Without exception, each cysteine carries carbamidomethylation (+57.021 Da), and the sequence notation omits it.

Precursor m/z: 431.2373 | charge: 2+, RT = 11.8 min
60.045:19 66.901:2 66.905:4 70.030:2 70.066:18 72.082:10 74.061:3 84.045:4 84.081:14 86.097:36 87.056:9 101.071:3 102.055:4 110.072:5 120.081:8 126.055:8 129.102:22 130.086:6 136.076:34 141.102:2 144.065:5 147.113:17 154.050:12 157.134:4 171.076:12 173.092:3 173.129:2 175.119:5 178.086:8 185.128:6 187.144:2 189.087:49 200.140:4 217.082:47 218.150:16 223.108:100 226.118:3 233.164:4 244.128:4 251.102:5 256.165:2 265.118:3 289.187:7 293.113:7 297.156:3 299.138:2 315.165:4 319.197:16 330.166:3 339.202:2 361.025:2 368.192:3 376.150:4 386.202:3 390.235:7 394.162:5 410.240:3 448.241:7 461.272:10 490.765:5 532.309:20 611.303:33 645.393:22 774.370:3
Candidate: SELAATAAK (prob. 99%)
Elemental formula: C36H64N10O14; Monoisotopic mass: 860.4603 Da; Matched intensity: 46%; Cleavages seen: 7 of 8; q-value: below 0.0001; Protein match: Peptidyl-dipeptidase A (MXAN_3581, Q1D6F2); Residues: 143-151; Organism: Myxococcus xanthus; Order taken from the database: S1-E2
Ions assigned:
- a1, 60.045
- T immonium, 74.061
- E-H2O immonium, 84.045
- K-NH3 immonium, 84.081
- L/I immonium, 86.097
- E immonium, 102.055
- y1-H2O, 129.102
- y1-NH3, 130.086
- y1, 147.113
- a2, 189.087
- y2-H2O, 200.140
- b2, 217.082
- y2, 218.150
- int(AAT-H2O), 226.118
- int(AAT), 244.128
- int(LAA), 256.165
- y3, 289.187
- int(AATA), 315.165
- b3, 330.166
- y4, 390.235
- y5, 461.272
- y6, 532.309
- y7, 645.393
Probably co-isolated: SYYETAK, charge 2, m/z 431.20; its peaks: b2 251.102, y3 319.197, y4 448.241, y5 611.303, y6 774.370

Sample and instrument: Sample species: Myxococcus xanthus DK 1622. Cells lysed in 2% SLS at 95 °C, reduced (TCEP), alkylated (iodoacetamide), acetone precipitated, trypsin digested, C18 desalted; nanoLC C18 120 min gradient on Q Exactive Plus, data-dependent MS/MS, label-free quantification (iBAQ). Sample details: strain: DK1622 derivative. Proteolytic enzyme: trypsin.